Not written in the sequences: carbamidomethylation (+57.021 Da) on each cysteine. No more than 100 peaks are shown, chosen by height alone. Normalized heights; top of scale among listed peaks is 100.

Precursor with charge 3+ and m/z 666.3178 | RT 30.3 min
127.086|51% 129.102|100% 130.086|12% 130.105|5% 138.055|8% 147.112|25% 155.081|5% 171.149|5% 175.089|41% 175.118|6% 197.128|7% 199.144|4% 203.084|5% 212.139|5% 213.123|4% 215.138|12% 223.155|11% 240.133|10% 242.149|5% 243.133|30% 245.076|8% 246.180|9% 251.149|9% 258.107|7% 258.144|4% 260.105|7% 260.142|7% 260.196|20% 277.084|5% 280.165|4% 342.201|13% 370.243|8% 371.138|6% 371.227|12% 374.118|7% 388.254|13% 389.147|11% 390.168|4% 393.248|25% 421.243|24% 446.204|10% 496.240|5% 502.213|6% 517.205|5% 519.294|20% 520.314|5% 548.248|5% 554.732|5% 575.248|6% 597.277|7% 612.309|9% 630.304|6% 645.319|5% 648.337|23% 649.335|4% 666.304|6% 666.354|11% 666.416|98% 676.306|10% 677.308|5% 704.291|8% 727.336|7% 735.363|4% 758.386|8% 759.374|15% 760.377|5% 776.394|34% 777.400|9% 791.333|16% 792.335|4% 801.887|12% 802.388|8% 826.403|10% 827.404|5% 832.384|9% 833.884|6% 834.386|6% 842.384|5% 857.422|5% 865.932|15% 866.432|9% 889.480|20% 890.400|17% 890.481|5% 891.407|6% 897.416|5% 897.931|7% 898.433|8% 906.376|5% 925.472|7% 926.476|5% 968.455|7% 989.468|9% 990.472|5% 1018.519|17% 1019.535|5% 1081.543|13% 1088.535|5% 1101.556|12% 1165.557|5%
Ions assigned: y1 at 147.112, y2 at 260.196, y3 at 388.254, y4 at 519.294, y5 at 648.337, y6 at 776.394, y7 at 889.480, y8 at 1018.519, y9 at 1165.557, y13(2+) at 833.884, y14(2+) at 897.931, b2 at 203.084, b4 at 446.204, b5 at 575.248, b6 at 704.291, b7 at 832.384, b9(2+) at 554.732, y1-H2O at 129.102, y1-NH3 at 130.086, y3-H2O at 370.243, y3-NH3 at 371.227, y6-H2O at 758.386, y6-NH3 at 759.374, y9-CH4SO at 1101.556, y13-CH4SO(2+) at 801.887, y14-CH4SO(2+) at 865.932, a2 at 175.089, internal-QEM-H2O at 371.138, internal-DEE at 374.118, internal-QEM at 389.147, internal-M[Oxidation]EI at 390.168, internal-KDEE at 502.213, internal-QEMQ at 517.205, y1-H2O isotope at 130.105, y5 isotope at 649.335, y6-NH3 isotope at 760.377, y6 isotope at 777.400, y13-CH4SO(2+) isotope at 802.388, y13(2+) isotope at 834.386, y14-CH4SO(2+) isotope at 866.432, y7 isotope at 890.481, y14(2+) isotope at 898.433
Sequences that fit:
#1 AMKDEEKM[Oxidation]EIQEMQLK, tentative
#2 AMKDEEKM[Oxidation]ELQEMQLK, tentative

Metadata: Sample source (organism): Homo sapiens. Sample details: clinical group: histologically normal; time: fetal; material: testis; extract: basic reversed-phase peptide fractionation; method: basic reversed-phase fractionation, LTQ Orbitrap Elite; fraction: 28. Enzymatic digestion was performed using trypsin. The method of fragmentation was HCD.